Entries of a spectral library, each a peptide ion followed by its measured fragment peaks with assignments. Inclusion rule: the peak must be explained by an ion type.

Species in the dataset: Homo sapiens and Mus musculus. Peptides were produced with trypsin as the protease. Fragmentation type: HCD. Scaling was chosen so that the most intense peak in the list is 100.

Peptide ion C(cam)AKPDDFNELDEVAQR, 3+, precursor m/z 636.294
* 101.07: 14 <Q immonium>
* 102.06: 43 <E immonium>
* 120.08: 75 <F immonium>
* 175.12: 30 <y1>
* 204.08: 13 <a2>
* 229.12: 47 <b4 2+>
* 358.16: 100 <internal ELD>
* 374.22: 36 <y3>
* 473.28: 37 <y4>
* 539.22: 12 <b9 2+>
* 602.32: 35 <y5>
* 687.28: 12 <b6>
* 717.35: 89 <y6>
* 830.44: 37 <y7>
* 834.34: 16 <b7>
* 948.39: 14 <b8>
* 959.47: 20 <y8>
Posterior probability: 99%

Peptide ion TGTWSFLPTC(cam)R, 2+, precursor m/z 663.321
* 120.08: 46 <F immonium>
* 131.08: 11 <a2>
* 159.08: 21 <b2>
* 159.09: 68 <W immonium>
* 175.12: 21 <y1>
* 183.15: 13 <internal LP-CO>
* 211.14: 8 <internal LP>
* 235.11: 5 <internal SF>
* 242.11: 6 <b3-H2O>
* 260.12: 13 <b3>
* 288.14: 7 <internal TW>
* 403.18: 4 <internal WSF-H2O>
* 421.19: 7 <internal WSF>
* 428.19: 9 <b4-H2O>
* 515.23: 7 <b5-H2O>
* 516.22: 15 <y4-NH3>
* 533.25: 100 <y4>
* 646.34: 41 <y5>
* 793.40: 42 <y6>
* 880.44: 81 <y7>
* 1066.52: 20 <y8>
Posterior probability: 99%

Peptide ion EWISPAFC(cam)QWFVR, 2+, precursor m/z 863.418
* 101.07: 16 <Q immonium>
* 120.08: 86 <F immonium>
* 159.09: 30 <W immonium>
* 175.12: 42 <y1>
* 288.14: 49 <a2>
* 298.12: 57 <b2-H2O>
* 316.13: 88 <b2>
* 421.26: 15 <y3>
* 498.23: 15 <b4-H2O>
* 516.25: 14 <b4>
* 605.79: 24 <y9 2+>
* 895.42: 24 <y6>
* 1042.50: 19 <y7>
* 1210.58: 100 <y9>
* 1297.62: 61 <y10>
Posterior probability: 99%

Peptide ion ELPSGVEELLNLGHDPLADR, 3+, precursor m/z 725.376
* 102.06: 12 <a1>
* 110.07: 11 <H immonium>
* 129.10: 13 <internal GV-CO>
* 143.12: 20 <internal LG-CO>
* 157.10: 26 <internal GV>
* 171.11: 14 <internal LG>
* 175.12: 38 <y1>
* 185.09: 32 <internal PS>
* 185.13: 17 <internal LA>
* 187.07: 10 <internal AD>
* 215.14: 100 <a2>
* 224.10: 12 <internal PSG-H2O>
* 225.12: 12 <b2-H2O>
* 226.12: 11 <internal SGV-H2O>
* 242.11: 15 <internal PSG>
* 243.13: 19 <b2>
* 244.13: 9 <internal SGV>
* 341.18: 19 <internal PSGV>
* 361.18: 7 <y3>
* 470.23: 9 <internal PSGVE>
* 571.32: 78 <y5>
* 610.82: 7 <y11 2+>
* 644.67: 40 <y18 3+>
* 686.34: 17 <y6>
* 712.36: 11 <b7>
* 731.88: 9 <y13 2+>
* 787.40: 7 <y14-H2O 2+>
* 796.41: 19 <y14 2+>
* 823.41: 12 <y7>
* 874.45: 21 <y16 2+>
* 880.43: 39 <y8>
* 917.97: 36 <y17 2+>
* 957.99: 9 <y18-NH3 2+>
* 966.50: 29 <y18 2+>
* 993.51: 12 <y9>
* 1107.56: 19 <y10>
* 1220.65: 13 <y11>
Posterior probability: 99%

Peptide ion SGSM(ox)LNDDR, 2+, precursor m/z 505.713
* 117.07: 27 <a2>
* 145.06: 42 <b2>
* 158.09: 8 <y1-NH3>
* 175.12: 75 <y1>
* 214.08: 27 <b3-H2O>
* 217.06: 13 <internal SM(ox)-H2O>
* 232.09: 30 <b3>
* 235.07: 24 <internal SM(ox)>
* 272.13: 10 <y2-H2O>
* 290.15: 86 <y2>
* 358.17: 20 <y6-CH4SO 2+>
* 361.12: 26 <b4-H2O>
* 379.13: 10 <b4>
* 390.17: 14 <y6 2+>
* 401.69: 24 <y7-CH4SO 2+>
* 405.17: 21 <y3>
* 428.21: 8 <b5-CH4SO>
* 433.69: 8 <y7 2+>
* 473.71: 30 <precursor-CH4SO 2+>
* 496.71: 16 <precursor-H2O 2+>
* 502.19: 11 <y4-NH3>
* 519.22: 89 <y4>
* 632.30: 100 <y5>
* 715.34: 19 <y6-CH4SO>
* 779.33: 20 <y6>
* 866.36: 12 <y7>
Posterior probability: 99%

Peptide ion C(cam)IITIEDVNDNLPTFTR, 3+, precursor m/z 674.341
* 102.06: 18 <E immonium>
* 120.08: 100 <F immonium>
* 133.04: 12 <a1>
* 158.09: 22 <y1-NH3>
* 175.12: 36 <y1>
* 246.13: 51 <a2>
* 274.12: 34 <b2>
* 311.17: 18 <y5 2+>
* 470.25: 15 <b4-H2O>
* 524.28: 10 <y4>
* 583.33: 13 <b5-H2O>
* 621.34: 95 <y5>
* 963.50: 14 <y8>
* 1077.53: 11 <y9>
Posterior probability: 99%